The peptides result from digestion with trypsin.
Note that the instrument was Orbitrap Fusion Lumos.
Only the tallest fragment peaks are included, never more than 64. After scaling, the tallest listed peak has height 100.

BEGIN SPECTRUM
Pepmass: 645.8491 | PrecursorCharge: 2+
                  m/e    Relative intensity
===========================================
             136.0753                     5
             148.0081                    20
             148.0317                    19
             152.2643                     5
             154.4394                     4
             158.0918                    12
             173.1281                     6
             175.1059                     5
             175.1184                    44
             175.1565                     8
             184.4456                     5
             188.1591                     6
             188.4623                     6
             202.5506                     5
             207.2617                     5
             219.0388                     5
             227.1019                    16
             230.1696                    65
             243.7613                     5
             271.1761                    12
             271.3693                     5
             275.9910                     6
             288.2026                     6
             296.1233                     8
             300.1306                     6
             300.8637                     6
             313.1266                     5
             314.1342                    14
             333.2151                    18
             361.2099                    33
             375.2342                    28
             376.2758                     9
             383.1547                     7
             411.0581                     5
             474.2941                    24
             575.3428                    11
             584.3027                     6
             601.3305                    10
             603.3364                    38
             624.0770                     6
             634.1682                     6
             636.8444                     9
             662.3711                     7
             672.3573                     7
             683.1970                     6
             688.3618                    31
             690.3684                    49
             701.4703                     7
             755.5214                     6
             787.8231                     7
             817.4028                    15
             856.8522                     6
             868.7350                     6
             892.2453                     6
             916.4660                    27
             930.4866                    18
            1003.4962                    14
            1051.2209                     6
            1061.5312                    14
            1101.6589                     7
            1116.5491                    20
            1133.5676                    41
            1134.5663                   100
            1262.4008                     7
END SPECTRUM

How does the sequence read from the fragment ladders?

The neutral mass is 1289.684 Da for the 2+ precursor at m/z 645.8491.

Take water plus a proton (19.018) as the start and read the y series from the C-terminus:
y1 175.1184: +156.1006 = R
y2 288.2026: +113.0842 = L/I
y3 375.2342: +87.0316 = S
y5 601.3305: +226.0963 = a gap that fits E + P (order open)
y6 688.3618: +87.0313 = S
y7 817.4028: +129.0410 = E
y8 930.4866: +113.0838 = L/I
Intact peptide (MH+) less the final y ion: 360.20 = M with the terminal +229.16

Stepping through the b ions from the N-terminus, beginning from a proton (1.007):
b1 361.2099: +360.2026 = M with the terminal +229.16
b2 474.2941: +113.0842 = L/I
b3 603.3364: +129.0423 = E
b4 690.3684: +87.0320 = S
b6 916.4660: +226.0976 = a gap that fits E + P (order open)
b7 1003.4962: +87.0302 = S
The gap from the last b ion to the whole peptide (MH+, less water) is 269.18, which corresponds to a gap that fits L/I + R (order open)

That gives [+229.1629]-MLES[gap 226.0976]SLR; these steps do not settle the rest. L = Leu or Ile.

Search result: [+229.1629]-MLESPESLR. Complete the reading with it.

PE weighs 226.095, for the gap of 226.0976.
Whole peptide: calculated 1289.685 Da, measured 1289.684.

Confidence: confident
Assignments: 158.0918 -> y1-NH3, 175.1184 -> y1, 227.1019 -> internal PE, 230.1696 -> whole tag, 271.1761 -> y2-NH3, 288.2026 -> y2, 296.1233 -> internal ESP-H2O, 314.1342 -> internal ESP, 333.2151 -> a1, 361.2099 -> b1, 375.2342 -> y3, 474.2941 -> b2, 575.3428 -> a3, 584.3027 -> y5-NH3, 601.3305 -> y5, 603.3364 -> b3, 636.8444 -> prec-H2O++, 662.3711 -> a4, 672.3573 -> b4-H2O, 688.3618 -> y6, 690.3684 -> b4, 817.4028 -> y7, 916.4660 -> b6, 930.4866 -> y8, 1003.4962 -> b7